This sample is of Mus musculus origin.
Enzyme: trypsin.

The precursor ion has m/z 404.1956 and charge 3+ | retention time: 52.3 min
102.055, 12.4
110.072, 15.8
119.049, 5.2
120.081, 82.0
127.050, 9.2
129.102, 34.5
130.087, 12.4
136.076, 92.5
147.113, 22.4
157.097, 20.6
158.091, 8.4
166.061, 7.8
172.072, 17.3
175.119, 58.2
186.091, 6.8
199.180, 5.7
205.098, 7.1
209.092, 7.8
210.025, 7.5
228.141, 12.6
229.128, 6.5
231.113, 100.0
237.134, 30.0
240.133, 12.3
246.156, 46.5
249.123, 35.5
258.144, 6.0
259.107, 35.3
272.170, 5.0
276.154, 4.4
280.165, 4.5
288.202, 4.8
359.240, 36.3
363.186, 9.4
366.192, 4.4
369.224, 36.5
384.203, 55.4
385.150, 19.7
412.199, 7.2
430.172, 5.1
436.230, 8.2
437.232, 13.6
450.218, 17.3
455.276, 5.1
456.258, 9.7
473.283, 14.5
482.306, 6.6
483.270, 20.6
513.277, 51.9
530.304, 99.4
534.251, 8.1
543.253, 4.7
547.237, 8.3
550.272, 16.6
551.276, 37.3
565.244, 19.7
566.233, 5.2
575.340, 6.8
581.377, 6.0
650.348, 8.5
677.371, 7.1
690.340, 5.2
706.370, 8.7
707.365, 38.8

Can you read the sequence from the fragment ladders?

Precursor at m/z 404.1956 and 3+, hence neutral mass 1209.565 Da.

With water plus a proton (19.018) as the starting point, the y ladder from the C-terminus reads:
y1 147.113: +128.095 = K
y2 276.154: +129.041 = E
y3 363.186: +87.032 = S
y4 450.218: +87.032 = S
y5 565.244: +115.026 = D
Subtracting the last y ion from MH+: 645.33 = an unresolved gap

Reading from the N-terminal end, the b series starts at a proton (1.007):
b2 237.134: +236.127 = perhaps H + V (order unknown)
b3 384.203: +147.069 = F
b4 483.270: +99.067 = V

From b 483.270, y 565.244 and the neutral mass: 163.07 = Y

Reading, N- to C-terminus: (236.127 Da)FVYDSSEK (unresolved stretches are given as masses).

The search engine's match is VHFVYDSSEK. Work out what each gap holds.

The gap of 236.127 is VH, calculated 236.127.
Peptide mass: 1209.567 Da (calculated).

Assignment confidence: 0.99
Matched peaks: 147.113 y1, 276.154 y2, 363.186 y3, 450.218 y4, 565.244 y5, 237.134 b2, 384.203 b3, 483.270 b4, 129.102 y1-H2O, 130.087 y1-NH3, 258.144 y2-H2O, 547.237 y5-H2O, 366.192 b3-H2O, 455.276 a4, 102.055 E immonium, 110.072 H immonium, 120.081 F immonium, 136.076 Y immonium